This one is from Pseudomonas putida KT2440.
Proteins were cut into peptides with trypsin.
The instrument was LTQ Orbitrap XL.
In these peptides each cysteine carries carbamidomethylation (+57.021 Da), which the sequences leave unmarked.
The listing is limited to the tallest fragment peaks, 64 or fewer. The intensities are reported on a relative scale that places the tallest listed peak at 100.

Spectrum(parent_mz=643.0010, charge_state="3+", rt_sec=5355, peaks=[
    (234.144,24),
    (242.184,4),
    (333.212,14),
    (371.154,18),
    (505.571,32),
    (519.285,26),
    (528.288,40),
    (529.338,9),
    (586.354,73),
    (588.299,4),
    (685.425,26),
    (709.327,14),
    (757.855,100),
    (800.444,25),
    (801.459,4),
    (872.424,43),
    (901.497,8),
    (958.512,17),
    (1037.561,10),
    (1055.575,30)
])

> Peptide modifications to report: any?
No, none.

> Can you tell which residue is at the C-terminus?
K = lysine.

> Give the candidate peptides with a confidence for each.
LKVNAGCEPGTDVGPVVSK (confidence 99%)

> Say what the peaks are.
234.144  y2
333.212  y3
529.338  y5
586.354  y6
685.425  y7
800.444  y8
901.497  y9
958.512  y10
1055.575  y11
528.288  y11²⁺
242.184  b2
872.424  b8
1037.561  y11-H2O
519.285  y11-H2O²⁺
371.154  internal PGTD